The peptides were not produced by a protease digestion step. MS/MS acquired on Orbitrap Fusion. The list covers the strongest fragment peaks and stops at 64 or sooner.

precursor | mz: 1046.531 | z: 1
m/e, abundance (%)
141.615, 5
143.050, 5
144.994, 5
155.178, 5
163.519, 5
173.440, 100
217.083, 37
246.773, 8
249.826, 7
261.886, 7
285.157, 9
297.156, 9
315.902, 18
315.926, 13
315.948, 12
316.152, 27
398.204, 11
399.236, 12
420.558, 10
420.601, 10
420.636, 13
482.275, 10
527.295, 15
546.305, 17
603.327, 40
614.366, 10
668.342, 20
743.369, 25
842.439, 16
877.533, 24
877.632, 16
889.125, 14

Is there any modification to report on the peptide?
No modification to report.

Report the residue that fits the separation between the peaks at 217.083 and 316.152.
Delta = 99.069; match: valine (V) (residue mass 99.068).

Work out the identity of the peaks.
- 546.305: y5
- 603.327: y6 +G
- 217.083: b2 +SE
- 316.152: b3 +V
- 743.369: b8
- 842.439: b9 +V
- 668.342: b7-H2O
- 285.157: internal VQG

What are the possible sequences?
SEVQGKGGVW (confidence 99%)

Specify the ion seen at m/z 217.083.
The peak at m/z 217.083 comes from b2, that is, the first 2 residues (SE), charge 1+.

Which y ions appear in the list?
y5 and y6.

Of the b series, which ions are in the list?
b2, b3, b8 and b9.